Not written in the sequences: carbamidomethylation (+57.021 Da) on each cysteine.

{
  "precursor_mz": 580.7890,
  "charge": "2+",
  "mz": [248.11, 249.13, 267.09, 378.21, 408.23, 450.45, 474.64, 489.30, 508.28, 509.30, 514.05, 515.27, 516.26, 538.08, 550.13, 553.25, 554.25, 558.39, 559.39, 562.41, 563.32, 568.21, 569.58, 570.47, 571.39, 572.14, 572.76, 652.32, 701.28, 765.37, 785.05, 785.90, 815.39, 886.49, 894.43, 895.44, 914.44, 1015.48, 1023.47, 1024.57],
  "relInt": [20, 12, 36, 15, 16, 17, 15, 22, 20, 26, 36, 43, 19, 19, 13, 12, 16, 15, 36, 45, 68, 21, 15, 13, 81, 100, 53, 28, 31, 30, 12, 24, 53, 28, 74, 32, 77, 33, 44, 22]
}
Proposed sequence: HEELYAVGSR - 99%
PTMs: none
Formula: C50H77N15O17
Monoisotopic mass: 1159.5622 Da
Bond coverage: 5 of 9
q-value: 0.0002
Peak labels: 267.09 = b2, 378.21 = b3-H2O, 489.30 = y5, 509.30 = b4, 572.14 = prec-H2O^2, 572.76 = prec-NH3^2, 652.32 = y6, 765.37 = y7, 894.43 = y8, 895.44 = y8+i, 1023.47 = y9, 1024.57 = y9+i

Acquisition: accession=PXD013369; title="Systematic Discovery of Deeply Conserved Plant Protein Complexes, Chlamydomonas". Sample organism: Chlamydomonas reinhardtii. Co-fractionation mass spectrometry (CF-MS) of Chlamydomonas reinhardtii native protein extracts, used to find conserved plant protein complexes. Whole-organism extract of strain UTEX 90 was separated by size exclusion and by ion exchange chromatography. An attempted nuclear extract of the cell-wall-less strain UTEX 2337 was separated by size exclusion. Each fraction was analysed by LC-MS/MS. Conditions of this sample: run type: fraction series; strain: UTEX 2337 (cell wall-less); material: whole cells; extract: nuclear extract (CelLytic PN kit); method: size exclusion fractionation (BioSep-SEC-s4000), Orbitrap Fusion; fraction: 14. The digest was prepared with trypsin. MS2 resolution: low (0.5 m/z tolerance).